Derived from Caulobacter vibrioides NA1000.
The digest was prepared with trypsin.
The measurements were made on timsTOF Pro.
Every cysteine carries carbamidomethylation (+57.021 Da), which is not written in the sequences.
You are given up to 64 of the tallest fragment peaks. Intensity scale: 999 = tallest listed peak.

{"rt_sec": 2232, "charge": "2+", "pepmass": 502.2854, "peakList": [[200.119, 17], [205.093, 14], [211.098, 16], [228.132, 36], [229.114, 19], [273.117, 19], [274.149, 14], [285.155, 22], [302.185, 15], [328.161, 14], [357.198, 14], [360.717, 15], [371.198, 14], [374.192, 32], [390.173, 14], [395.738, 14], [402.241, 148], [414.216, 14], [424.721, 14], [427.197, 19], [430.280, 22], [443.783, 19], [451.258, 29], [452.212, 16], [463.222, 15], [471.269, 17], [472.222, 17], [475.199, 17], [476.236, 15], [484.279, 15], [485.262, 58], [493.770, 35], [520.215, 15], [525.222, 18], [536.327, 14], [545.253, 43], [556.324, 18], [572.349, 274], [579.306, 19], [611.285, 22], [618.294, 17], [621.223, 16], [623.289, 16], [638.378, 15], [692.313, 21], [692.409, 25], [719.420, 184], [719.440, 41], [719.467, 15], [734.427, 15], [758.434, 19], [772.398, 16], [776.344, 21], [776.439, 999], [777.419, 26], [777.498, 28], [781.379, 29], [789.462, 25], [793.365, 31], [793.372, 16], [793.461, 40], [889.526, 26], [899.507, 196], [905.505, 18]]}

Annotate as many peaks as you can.
402.241 is y3 | 572.349 is y5 | 719.420 is y6 | 776.439 is y7 | 889.526 is y8 | 228.132 is b2 | 285.155 is b3 | 484.279 is y4-NH3 | 414.216 is b4-H2O | 493.770 is precursor-NH3++

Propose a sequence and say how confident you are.
NLGFAVLNR (98%)

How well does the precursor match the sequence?
m/z calculated: 502.2878. Resulting error: -4.8 ppm.

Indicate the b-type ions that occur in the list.
b2 and b3.

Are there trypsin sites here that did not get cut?
None present.

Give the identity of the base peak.
The annotation at m/z 776.439 is y7, which stands for the last 7 residues (GFAVLNR), charge 1+.